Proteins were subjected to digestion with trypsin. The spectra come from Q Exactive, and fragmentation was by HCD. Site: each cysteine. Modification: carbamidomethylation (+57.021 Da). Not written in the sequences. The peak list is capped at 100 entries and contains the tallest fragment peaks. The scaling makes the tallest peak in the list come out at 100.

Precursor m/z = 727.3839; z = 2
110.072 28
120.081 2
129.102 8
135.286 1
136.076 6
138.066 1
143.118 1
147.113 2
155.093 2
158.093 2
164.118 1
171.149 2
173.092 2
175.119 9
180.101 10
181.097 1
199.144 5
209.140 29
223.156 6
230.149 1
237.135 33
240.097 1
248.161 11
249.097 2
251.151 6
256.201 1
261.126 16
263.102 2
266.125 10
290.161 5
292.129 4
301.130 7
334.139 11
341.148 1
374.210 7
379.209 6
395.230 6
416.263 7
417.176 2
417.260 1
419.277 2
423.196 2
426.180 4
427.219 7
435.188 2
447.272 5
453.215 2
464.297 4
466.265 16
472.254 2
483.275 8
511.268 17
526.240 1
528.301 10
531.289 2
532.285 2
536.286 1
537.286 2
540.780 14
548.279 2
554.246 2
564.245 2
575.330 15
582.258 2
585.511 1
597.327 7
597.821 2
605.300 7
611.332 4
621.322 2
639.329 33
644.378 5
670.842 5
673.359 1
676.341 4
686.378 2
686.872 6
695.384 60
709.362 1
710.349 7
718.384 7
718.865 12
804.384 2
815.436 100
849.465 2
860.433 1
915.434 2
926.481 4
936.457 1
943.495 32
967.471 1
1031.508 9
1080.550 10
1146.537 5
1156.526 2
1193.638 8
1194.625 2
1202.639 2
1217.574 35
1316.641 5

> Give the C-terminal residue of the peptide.
Arginine (R).

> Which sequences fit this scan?
IM(+15.99)IHQPLGGTSQR
Probability correct: 0.99

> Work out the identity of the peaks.
  110.07 immonium H
  158.09 y1-NH3
  175.12 y1
  223.16 internal IH-CO
  251.15 internal IH
  261.13 b2
  266.13 internal HQ
  374.21 b3
  379.21 internal IHQ
  447.27 b4-CH4SO
  472.25 y9^2
  483.28 a4
  511.27 b4
  540.78 y10^2
  548.28 y5
  575.33 b5-CH4SO
  597.33 y11^2
  605.30 y6
  611.33 a5
  621.32 b5-H2O
  639.33 b5
  670.84 y12^2
  695.38 precursor-CH4SO^2
  718.38 y7
  718.87 precursor-NH3^2
  815.44 y8
  849.47 b7
  943.50 y9
  1080.55 y10
  1193.64 y11

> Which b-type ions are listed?
b2, b3, b4, b5 and b7.